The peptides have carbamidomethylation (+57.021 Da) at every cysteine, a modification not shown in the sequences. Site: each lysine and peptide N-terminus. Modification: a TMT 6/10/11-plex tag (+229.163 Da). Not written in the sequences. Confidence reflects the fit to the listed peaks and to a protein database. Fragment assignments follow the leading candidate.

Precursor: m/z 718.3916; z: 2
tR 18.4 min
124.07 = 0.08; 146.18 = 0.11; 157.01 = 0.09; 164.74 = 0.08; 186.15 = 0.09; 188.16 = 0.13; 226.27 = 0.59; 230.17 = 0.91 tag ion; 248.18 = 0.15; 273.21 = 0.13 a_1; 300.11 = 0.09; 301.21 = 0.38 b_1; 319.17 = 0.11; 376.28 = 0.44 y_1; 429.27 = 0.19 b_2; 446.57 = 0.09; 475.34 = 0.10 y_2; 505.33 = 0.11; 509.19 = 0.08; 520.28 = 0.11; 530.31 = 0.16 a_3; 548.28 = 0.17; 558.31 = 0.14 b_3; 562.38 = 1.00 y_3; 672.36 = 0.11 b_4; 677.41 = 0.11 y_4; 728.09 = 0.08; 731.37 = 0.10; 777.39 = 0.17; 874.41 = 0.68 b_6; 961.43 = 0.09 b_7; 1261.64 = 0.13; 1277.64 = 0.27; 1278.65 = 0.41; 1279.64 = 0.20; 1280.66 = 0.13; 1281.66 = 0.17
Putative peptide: AQENSN[+0.9840]SVK (very high, 99%)
Modified residues: deamidation on N6; Calculated mass: 1434.7720 Da; Precursor mass error: -2.3 ppm; Bond coverage: 8 of 8; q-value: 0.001; Precursor neutral mass: 1434.769 Da; Order not shown by the fragments: none

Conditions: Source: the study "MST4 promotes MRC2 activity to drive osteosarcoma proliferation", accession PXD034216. Source organism: Homo sapiens. Sample details: strain: SaOS-2; material: osteosarcoma cells; tmt mix: MST4 overexpression and empty vector control, three replicates each. Proteins were cut into peptides with trypsin. Run on Orbitrap Fusion, fragmented with HCD.